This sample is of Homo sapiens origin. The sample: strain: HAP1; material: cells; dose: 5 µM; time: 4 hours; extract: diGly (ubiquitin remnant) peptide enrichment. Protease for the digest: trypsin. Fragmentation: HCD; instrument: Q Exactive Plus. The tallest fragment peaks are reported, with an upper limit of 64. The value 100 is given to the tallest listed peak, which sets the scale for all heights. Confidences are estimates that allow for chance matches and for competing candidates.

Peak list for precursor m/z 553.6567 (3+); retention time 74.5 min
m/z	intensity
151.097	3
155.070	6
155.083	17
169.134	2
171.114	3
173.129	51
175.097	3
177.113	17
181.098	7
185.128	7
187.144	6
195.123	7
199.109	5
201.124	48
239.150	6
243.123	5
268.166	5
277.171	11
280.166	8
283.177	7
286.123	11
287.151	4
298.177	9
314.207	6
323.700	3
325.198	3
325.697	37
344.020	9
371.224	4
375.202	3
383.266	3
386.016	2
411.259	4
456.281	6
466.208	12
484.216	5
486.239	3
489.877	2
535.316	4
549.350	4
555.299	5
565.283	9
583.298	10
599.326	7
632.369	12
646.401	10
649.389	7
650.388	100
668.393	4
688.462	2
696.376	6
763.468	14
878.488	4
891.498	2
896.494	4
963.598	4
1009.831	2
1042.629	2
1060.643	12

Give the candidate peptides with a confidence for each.
TVIPGMPTVIPPGLTR[Label:13C(6)15N(4)], 99%

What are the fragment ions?
y1 = 185.128, y4 = 456.281, y5(2+) = 277.171, y6 = 650.388, y6(2+) = 325.697, y7 = 763.468, y10 = 1060.643, b2 = 201.124, b3 = 314.207, b4 = 411.259, b6 = 599.326, b7 = 696.376, b9 = 896.494, y2-H2O = 268.166, y10-H2O = 1042.629, b9-H2O = 878.488, a2 = 173.129, a4 = 383.266, internal PG = 155.083, internal GL = 171.114, internal PT-H2O = 181.098, internal PT = 199.109, internal PTV-H2O = 280.166, internal PGM = 286.123, internal PTV = 298.177

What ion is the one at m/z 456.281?
Assignment for m/z 456.281: y4, i.e. the last 4 residues (GLTR), charge 1+.

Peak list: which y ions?
y1, y4, y5, y6, y7 and y10.

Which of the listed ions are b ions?
b2, b3, b4, b6, b7 and b9.

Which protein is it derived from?
Splicing factor 1 (SF1, Q15637), residues 31 to 46.